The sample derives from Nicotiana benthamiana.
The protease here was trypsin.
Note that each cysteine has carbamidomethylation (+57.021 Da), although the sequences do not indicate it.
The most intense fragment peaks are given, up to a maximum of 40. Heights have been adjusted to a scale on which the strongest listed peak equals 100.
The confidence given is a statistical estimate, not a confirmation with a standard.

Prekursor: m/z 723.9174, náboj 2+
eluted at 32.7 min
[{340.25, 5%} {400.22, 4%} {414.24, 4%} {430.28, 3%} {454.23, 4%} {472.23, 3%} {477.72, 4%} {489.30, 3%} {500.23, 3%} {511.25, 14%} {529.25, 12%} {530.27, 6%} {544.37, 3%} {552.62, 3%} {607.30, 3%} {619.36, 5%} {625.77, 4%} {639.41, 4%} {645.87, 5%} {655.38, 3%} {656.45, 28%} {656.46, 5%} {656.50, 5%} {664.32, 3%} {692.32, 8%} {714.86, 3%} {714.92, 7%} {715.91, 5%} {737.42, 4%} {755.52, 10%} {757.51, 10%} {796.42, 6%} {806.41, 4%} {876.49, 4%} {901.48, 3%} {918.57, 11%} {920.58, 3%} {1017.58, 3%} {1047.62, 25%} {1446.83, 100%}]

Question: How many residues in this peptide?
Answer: The peptide has 13 residues.

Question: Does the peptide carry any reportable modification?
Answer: No modifications to list.

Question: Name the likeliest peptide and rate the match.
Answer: GVDKEYVLLLAAR
Confidence: 99%
Not ruled out: none in contention

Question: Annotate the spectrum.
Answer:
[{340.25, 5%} [unassigned] {400.22, 4%} [b4] {414.24, 4%} [unassigned] {430.28, 3%} [y4] {454.23, 4%} [unassigned] {472.23, 3%} [unassigned] {477.72, 4%} [unassigned] {489.30, 3%} [int YVLL] {500.23, 3%} [unassigned] {511.25, 14%} [b5-H2O] {529.25, 12%} [unassigned] {530.27, 6%} [unassigned] {544.37, 3%} [unassigned] {552.62, 3%} [unassigned] {607.30, 3%} [unassigned] {619.36, 5%} [unassigned] {625.77, 4%} [unassigned] {639.41, 4%} [y6-NH3] {645.87, 5%} [y11++] {655.38, 3%} [unassigned] {656.45, 28%} [y6] {656.46, 5%} [unassigned] {656.50, 5%} [unassigned] {664.32, 3%} [unassigned] {692.32, 8%} [b6] {714.86, 3%} [unassigned] {714.92, 7%} [precursor-H2O++] {715.91, 5%} [unassigned] {737.42, 4%} [unassigned] {755.52, 10%} [y7] {757.51, 10%} [unassigned] {796.42, 6%} [unassigned] {806.41, 4%} [unassigned] {876.49, 4%} [unassigned] {901.48, 3%} [unassigned] {918.57, 11%} [y8] {920.58, 3%} [unassigned] {1017.58, 3%} [b9] {1047.62, 25%} [y9] {1446.83, 100%} [precursor]]

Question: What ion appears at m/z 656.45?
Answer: The peak at m/z 656.45 is assigned to y6, which represents the last 6 residues (LLLAAR), charge 1+.